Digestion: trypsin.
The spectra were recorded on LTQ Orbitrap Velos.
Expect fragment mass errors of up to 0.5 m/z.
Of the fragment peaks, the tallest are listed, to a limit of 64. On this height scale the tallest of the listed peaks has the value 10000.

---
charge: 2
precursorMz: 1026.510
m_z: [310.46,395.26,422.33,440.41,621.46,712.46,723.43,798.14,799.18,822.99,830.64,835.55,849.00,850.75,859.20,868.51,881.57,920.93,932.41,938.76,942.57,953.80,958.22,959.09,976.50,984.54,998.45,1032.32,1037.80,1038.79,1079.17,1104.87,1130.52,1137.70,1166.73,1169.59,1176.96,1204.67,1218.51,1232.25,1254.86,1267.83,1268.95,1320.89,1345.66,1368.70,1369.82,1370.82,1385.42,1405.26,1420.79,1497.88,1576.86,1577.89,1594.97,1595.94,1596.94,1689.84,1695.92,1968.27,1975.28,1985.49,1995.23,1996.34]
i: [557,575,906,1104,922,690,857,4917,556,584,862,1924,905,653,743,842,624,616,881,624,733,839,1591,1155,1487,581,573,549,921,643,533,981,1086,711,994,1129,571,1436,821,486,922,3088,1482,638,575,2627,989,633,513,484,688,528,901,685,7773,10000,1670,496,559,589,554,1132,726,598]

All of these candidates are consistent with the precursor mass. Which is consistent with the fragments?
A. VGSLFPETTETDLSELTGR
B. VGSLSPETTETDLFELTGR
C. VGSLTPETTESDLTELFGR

Answer: C

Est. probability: 0.99
Fragment ions:
- 440.41: b5-H2O
- 621.46: y5
- 798.14: y14++
- 835.55: y7
- 868.51: b9-H2O
- 1037.80: y9
- 1038.79: y9 13C
- 1166.73: y10
- 1267.83: y11
- 1268.95: y11 13C
- 1368.70: y12
- 1369.82: y12 13C
- 1497.88: y13
- 1576.86: y14-H2O
- 1594.97: y14
- 1695.92: y15